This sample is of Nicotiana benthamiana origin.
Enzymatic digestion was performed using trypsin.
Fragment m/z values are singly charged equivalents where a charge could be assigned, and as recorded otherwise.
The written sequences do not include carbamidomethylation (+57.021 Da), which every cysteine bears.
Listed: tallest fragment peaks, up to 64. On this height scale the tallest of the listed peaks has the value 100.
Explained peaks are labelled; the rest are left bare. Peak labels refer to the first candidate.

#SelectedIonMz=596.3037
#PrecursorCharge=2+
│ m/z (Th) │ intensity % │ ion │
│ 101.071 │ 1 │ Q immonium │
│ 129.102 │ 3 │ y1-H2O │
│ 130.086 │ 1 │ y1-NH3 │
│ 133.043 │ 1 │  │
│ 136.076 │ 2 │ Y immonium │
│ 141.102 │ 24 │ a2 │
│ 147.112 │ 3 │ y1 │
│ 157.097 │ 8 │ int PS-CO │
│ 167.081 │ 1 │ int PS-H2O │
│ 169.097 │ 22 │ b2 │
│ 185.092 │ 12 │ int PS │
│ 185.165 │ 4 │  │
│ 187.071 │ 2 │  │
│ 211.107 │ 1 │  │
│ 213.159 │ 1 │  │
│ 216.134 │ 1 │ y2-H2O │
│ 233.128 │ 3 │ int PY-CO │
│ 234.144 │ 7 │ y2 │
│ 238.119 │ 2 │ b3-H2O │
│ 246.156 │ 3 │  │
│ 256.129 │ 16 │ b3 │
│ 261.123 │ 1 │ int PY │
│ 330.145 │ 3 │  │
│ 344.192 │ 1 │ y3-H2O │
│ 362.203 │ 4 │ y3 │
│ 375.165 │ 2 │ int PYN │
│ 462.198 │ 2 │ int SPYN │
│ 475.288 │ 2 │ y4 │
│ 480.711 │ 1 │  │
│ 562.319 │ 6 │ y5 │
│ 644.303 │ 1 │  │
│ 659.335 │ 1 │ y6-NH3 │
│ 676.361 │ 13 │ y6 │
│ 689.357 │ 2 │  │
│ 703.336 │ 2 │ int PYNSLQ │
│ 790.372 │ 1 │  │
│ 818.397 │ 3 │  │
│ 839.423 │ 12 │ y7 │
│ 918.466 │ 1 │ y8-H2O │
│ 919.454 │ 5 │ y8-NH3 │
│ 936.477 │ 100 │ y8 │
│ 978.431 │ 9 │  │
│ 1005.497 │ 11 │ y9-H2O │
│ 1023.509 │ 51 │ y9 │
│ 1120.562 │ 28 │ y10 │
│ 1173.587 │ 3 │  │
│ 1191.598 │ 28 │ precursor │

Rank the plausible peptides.
APSPYNSLQSK - near certain, 99%